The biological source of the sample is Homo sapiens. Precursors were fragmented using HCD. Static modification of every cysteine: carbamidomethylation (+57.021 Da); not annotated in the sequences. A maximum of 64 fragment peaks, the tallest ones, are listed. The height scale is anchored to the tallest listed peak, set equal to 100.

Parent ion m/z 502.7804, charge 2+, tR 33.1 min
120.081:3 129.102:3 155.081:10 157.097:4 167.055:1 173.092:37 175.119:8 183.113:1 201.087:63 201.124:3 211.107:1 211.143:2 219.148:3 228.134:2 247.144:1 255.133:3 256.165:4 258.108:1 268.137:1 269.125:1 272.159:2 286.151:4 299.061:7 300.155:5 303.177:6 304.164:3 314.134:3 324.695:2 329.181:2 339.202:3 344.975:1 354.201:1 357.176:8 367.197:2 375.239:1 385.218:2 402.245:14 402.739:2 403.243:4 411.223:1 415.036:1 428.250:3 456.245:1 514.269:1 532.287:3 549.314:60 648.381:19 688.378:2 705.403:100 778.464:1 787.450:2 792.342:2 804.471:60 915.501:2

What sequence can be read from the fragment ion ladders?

The precursor ion at m/z 502.7804 carries charge 2+, so its neutral mass is 1003.546 Da.

y ladder, starting at 19.018 for water plus a proton, read from the C-terminus:
y1 175.119: +156.101 = R
y2 303.177: +128.058 = Q
y3 402.245: +99.068 = V
y4 549.314: +147.069 = F
y5 648.381: +99.067 = V
y6 705.403: +57.022 = G
y7 804.471: +99.068 = V
End of the y ladder to MH+: 200.08 = a gap that could be A + E

b ions, from the N-terminus, starting at a proton (1.007):
b2 201.087: +200.080 = a gap that could be A + E
b3 300.155: +99.068 = V
b4 357.176: +57.021 = G
b5 456.245: +99.069 = V

The steps fix (200.080 Da)VGVFVQR, where a mass stands for residues that they leave open.

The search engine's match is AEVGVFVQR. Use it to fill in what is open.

200.080 = AE (calculated 200.080)
Peptide mass: 1003.545 Da (calculated).

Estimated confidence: 99%
Peaks accounted for: 175.119 = y1; 303.177 = y2; 402.245 = y3; 549.314 = y4; 648.381 = y5; 324.695 = y5(2+); 705.403 = y6; 804.471 = y7; 402.739 = y7(2+); 201.087 = b2; 300.155 = b3; 357.176 = b4; 456.245 = b5; 286.151 = y2-17; 385.218 = y3-17; 532.287 = y4-17; 688.378 = y6-17; 787.450 = y7-17; 915.501 = y8-18; 173.092 = a2; 272.159 = a3; 329.181 = a4; 428.250 = a5; 129.102 = int. VG-28; 157.097 = int. VG; 219.148 = int. VF-28; 228.134 = int. VQ; 247.144 = int. VF; 256.165 = int. VGV; 304.164 = int. GVF; 120.081 = F immonium